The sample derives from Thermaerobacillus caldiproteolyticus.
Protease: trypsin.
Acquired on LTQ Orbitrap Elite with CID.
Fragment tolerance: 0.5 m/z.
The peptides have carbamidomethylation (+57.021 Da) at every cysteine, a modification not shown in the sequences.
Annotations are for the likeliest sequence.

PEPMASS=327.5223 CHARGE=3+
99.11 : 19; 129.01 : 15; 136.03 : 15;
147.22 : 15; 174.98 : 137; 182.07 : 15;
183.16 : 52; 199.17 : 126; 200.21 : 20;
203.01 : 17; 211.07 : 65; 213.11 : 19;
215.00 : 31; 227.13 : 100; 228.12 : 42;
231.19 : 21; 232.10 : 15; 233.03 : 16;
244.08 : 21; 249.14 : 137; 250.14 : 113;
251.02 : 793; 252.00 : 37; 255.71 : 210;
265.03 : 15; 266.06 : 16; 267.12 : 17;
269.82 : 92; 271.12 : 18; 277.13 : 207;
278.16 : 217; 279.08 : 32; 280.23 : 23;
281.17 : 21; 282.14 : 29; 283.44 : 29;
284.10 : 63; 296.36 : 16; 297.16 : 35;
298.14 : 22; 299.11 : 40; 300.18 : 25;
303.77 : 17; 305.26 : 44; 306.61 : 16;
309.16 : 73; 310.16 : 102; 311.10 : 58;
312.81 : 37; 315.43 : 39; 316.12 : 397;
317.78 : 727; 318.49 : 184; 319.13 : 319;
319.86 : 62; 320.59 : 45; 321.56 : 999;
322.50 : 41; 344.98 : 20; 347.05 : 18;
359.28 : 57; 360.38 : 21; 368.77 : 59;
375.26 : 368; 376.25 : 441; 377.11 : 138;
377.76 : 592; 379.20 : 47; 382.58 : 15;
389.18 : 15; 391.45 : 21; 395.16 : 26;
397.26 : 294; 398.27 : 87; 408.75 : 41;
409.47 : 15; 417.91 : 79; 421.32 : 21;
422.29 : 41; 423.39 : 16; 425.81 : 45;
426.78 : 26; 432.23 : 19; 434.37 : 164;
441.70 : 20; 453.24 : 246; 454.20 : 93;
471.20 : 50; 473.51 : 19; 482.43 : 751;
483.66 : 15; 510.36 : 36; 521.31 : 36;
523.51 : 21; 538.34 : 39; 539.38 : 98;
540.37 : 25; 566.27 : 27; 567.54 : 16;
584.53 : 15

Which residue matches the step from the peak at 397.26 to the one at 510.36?
Taking the difference yields 113.10, in agreement with leucine or isoleucine (L/I), residue mass 113.08.

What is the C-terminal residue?
Lysine (K)

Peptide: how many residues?
Residue count: 8.

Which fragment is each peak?
- 397.26: y3 +LHK
- 199.17: y3++
- 510.36: y4 +I
- 255.71: y4++
- 471.20: b4
- 453.24: b4-H2O
- 227.13: b4-H2O++
- 321.56: prec-H2O+++
- 398.27: y3 isotope
- 454.20: b4-H2O isotope

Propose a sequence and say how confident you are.
QVNEILHK
Estimated confidence: secure
Not ruled out: none in contention

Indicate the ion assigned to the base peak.
Peak m/z 321.56 -> prec-H2O+++: the whole peptide after loss of water.

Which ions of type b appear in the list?
b4.